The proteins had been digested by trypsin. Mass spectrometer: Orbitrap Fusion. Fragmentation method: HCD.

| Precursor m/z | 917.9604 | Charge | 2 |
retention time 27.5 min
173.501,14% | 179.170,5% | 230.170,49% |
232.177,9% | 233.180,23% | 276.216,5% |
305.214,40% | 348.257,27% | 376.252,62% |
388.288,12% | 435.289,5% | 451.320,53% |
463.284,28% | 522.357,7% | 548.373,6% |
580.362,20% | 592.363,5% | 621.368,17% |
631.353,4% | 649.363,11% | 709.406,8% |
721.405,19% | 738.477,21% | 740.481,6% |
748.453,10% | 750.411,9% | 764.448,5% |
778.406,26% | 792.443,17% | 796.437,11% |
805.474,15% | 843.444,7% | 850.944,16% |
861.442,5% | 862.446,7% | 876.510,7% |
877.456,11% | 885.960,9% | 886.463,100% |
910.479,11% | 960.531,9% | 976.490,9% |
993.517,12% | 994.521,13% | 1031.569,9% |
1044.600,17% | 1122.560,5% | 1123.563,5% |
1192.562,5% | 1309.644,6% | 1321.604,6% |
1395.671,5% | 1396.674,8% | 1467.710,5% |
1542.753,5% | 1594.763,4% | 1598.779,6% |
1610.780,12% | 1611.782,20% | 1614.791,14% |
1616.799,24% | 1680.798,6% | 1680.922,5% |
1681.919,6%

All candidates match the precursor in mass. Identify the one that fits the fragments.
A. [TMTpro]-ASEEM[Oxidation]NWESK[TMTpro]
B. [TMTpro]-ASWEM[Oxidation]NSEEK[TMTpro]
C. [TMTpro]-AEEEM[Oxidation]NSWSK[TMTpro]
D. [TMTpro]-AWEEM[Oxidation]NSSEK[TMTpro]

B, sequence [TMTpro]-ASWEM[Oxidation]NSEEK[TMTpro].

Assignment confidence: secure
Labelled peaks:
m/z 305.214: whole tag
m/z 348.257: a(1)
m/z 376.252: b(1)
m/z 435.289: a(2)
m/z 451.320: y(1)
m/z 463.284: b(2)
m/z 580.362: y(2)
m/z 621.368: a(3)
m/z 631.353: b(3)-H2O
m/z 649.363: b(3)
m/z 709.406: y(3)
m/z 750.411: a(4)
m/z 778.406: b(4)
m/z 796.437: y(4)
m/z 861.442: b(5)-CH4SO
m/z 885.960: precursor-CH4SO^2
m/z 910.479: y(5)
m/z 993.517: y(6)-CH4SO
m/z 994.521: y(6)-CH4SO 13C
m/z 1122.560: y(7)-CH4SO
m/z 1123.563: y(7)-CH4SO 13C
m/z 1395.671: y(9)-CH4SO
m/z 1396.674: y(9)-CH4SO 13C